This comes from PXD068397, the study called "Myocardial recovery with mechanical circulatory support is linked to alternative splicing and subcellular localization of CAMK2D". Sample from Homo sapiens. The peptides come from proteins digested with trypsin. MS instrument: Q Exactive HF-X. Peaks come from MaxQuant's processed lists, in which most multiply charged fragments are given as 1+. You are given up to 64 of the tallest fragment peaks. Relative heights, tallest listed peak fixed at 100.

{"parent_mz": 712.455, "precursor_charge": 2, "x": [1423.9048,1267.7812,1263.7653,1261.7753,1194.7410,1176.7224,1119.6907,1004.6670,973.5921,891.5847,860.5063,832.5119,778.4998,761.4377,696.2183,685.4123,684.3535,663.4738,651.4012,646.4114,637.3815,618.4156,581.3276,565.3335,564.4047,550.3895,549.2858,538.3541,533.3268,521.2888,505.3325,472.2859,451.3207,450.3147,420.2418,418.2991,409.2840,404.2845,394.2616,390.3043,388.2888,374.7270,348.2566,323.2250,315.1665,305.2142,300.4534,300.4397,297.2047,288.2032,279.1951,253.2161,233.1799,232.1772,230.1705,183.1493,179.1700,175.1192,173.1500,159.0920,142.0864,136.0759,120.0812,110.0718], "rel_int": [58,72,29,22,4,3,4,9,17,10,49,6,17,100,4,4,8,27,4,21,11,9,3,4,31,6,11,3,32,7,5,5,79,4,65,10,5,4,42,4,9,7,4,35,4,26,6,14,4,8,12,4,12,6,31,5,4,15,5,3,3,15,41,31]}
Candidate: [TMTpro]-DLLDVLK[TMTpro]
Certainty: high, 99%
Calculated monoisotopic mass: 1422.8943 Da | Explained intensity: 50% | Backbone bonds with an ion: 6 of 6 | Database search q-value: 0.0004 | Protein: Mitogen-activated protein kinase kinase kinase 4 (MAP3K4, Q9Y6R4) | Protein positions: 840-846
Peak annotations: 305.2142 whole tag, 420.2418 b1, 451.3207 y1, 505.3325 a2, 533.3268 b2, 564.4047 y2, 618.4156 a3, 646.4114 b3, 663.4738 y3, 761.4377 b4, 778.4998 y4, 832.5119 a5, 860.5063 b5, 891.5847 y5, 973.5921 b6, 1004.6670 y6, 1423.9048 parent